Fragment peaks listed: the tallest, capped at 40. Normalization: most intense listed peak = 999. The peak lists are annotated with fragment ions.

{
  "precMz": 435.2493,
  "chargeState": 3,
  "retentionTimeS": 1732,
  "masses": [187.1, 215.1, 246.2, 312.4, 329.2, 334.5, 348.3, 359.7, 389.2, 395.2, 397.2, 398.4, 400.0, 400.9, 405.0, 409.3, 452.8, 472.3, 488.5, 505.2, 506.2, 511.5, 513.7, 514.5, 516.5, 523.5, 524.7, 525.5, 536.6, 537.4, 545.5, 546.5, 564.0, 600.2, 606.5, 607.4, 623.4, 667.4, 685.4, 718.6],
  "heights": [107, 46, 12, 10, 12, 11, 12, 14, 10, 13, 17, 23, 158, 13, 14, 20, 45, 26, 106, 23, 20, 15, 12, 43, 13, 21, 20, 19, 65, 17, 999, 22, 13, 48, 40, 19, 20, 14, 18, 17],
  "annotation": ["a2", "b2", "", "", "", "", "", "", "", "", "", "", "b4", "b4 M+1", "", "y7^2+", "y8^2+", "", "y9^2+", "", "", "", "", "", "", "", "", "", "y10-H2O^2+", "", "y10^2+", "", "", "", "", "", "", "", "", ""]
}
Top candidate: DVNASVATIK[Carbamidomethyl]TK - 0.65; alternatively DVNASVATIKTK[Carbamidomethyl] - 0.05; alternatively something unlisted - 0.30
These differ only in where the modification sits.
Observed mass: 1302.726 Da

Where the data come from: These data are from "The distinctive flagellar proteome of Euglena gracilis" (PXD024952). Species of origin: Euglena gracilis. Experimental condition: strain: Z1; medium: Hutner's medium; material: flagellar fraction. Digestion was done with trypsin. Data were collected with CID fragmentation on LTQ Orbitrap Velos. Expect fragment mass errors of up to 0.5 m/z.